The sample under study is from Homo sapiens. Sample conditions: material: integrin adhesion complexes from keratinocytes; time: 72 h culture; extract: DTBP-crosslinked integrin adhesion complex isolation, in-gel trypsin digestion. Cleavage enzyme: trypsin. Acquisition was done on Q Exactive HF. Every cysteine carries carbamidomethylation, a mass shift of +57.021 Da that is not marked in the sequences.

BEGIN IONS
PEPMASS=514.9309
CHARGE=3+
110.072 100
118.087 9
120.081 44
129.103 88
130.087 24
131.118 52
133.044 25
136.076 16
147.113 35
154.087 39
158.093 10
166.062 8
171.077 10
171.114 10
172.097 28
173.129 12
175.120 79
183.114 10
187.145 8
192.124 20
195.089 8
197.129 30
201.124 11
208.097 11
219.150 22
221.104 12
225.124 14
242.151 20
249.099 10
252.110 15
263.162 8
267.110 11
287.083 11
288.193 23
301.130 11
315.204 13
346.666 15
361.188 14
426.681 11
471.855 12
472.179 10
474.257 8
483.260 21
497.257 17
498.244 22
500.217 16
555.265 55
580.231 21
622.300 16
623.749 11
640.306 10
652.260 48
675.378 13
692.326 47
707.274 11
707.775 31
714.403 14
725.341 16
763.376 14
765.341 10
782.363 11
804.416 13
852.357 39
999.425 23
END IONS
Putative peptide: NHSTVTVEEAKAEK - 90%
Modified residues: none
Error: +1.5 ppm
Intensity explained: 23%
Backbone bonds with an ion: 5 of 13
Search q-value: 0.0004
From protein: Tripartite motif-containing protein 29 (TRIM29, Q14134)
Protein positions: 254-267
Protein's organism: Homo sapiens
Observed mass: 1541.771 Da
Fragment ions: y1 at 147.113 | y6 at 675.378 | y7 at 804.416 | b2 at 252.110 | b6 at 640.306 | y1-H2O at 129.103 | y1-NH3 at 130.087 | b6-H2O at 622.300 | b7-H2O^2 at 361.188 | Imm-H at 110.072